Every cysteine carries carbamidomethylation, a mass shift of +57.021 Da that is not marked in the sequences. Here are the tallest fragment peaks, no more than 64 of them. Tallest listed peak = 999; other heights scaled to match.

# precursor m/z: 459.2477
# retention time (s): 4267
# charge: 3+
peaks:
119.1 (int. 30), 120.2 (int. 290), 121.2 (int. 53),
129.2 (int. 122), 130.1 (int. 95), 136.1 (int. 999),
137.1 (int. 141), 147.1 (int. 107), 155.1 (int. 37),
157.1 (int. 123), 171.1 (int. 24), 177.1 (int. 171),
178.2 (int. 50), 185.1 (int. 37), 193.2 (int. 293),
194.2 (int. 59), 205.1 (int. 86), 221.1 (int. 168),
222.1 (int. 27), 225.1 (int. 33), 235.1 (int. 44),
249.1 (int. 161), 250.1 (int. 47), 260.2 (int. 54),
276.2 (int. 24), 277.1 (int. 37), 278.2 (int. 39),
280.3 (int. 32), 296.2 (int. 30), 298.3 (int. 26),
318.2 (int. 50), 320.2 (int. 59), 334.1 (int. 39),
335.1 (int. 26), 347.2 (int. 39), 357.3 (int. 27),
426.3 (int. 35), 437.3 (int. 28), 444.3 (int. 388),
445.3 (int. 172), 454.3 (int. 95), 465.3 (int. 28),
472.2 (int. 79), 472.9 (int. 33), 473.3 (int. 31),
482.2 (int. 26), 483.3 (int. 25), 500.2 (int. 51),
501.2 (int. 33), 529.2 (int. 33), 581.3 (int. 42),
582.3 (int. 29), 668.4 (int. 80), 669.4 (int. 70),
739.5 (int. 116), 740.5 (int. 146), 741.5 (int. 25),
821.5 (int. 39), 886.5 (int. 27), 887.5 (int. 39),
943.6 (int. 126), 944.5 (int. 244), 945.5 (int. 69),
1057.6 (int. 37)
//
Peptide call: VGYLGFASHPSLK
Estimated probability: 99%
PTMs: none; Chemical formula: C65H98N16O17; Calculated mass: 1374.7296 Da; Precursor mass error: -6.0 ppm; Cleavages seen: 10 of 12; Neutral mass: 1374.721 Da
Assignments: 136.1 (Y immonium), 444.3 (y4), 120.2 (F immonium), 943.6 (y9), 157.1 (b2), 129.2 (a2 or y1-H2O), 739.5 (y7), 147.1 (y1), 668.4 (y6), 320.2 (b3), 260.2 (y2), 347.2 (y3), 886.5 (y8)

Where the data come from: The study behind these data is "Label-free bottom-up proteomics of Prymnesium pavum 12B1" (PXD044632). The biological material was derived from Prymnesium parvum. Experimental condition: strain: 12B1; material: lyophilized cell pellet; extract: tryptic peptides (urea/SDS lysate). The digestion used trypsin. The peptide ions were fragmented by HCD; the mass spectrometer was Orbitrap Fusion. Expect fragment mass errors of up to 0.5 m/z.